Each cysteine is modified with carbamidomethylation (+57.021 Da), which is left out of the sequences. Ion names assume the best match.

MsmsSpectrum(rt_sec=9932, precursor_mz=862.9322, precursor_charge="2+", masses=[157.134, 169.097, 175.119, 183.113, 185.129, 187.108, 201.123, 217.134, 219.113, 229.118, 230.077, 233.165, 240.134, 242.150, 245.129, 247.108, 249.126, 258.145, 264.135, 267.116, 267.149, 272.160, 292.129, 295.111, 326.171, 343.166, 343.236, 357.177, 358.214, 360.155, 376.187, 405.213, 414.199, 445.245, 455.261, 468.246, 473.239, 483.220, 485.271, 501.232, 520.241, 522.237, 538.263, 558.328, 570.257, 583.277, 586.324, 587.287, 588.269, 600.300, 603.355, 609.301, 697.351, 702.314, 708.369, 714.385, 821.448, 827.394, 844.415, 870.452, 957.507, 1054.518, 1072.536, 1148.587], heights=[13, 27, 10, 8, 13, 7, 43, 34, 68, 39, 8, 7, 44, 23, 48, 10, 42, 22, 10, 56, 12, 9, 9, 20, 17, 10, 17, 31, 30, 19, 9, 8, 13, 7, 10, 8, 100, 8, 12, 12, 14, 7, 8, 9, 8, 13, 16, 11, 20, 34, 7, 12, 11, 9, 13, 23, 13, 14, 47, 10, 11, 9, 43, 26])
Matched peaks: {"249.126": "y2 +MV", "187.108": "b2 +VS", "258.145": "b3 +A", "485.271": "b5 +IN", "600.300": "b6 +D", "697.351": "b7 +P", "844.415": "b8 +F", "957.507": "b9 +I", "1072.536": "b10 +D", "522.237": "y4-H2O", "169.097": "b2-H2O", "240.134": "b3-H2O", "468.246": "b5-NH3", "583.277": "b6-NH3", "827.394": "b8-NH3", "1054.518": "b10-H2O", "272.160": "internal-SAI", "357.177": "internal-DLQ", "358.214": "internal-PFI", "360.155": "internal-DPF", "376.187": "internal-FID", "405.213": "internal-LQY", "414.199": "internal-AIND", "473.239": "internal-DPFI", "520.241": "internal-DLQY", "586.324": "internal-PFIDL", "714.385": "internal-PFIDLQ"}
Putative peptide: VSAINDPFIDLQYMV
Confidence in the match: 99%
Modified residues: none | Monoisotopic mass: 1723.8491 Da | Mass error: +0.4 ppm | Explained intensity: 49% | Cleavages seen: 9 of 14 | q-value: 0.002 | Observed mass: 1723.850 Da | Residues the ladder does not order: V1-S2, I4-N5, L11-Y13, M14-V15

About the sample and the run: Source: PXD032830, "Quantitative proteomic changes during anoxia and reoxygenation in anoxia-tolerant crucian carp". The study asks how the proteome of the anoxia-tolerant crucian carp responds to anoxia and reoxygenation. Brain, heart and liver from fish kept in normoxia, five days of anoxia, or five days of anoxia plus one day of reoxygenation (six fish per group) were analysed by label-free proteomics. Experimental condition: organism: Carassius carassius. The sample was digested using trypsin. Instrument | Q Exactive.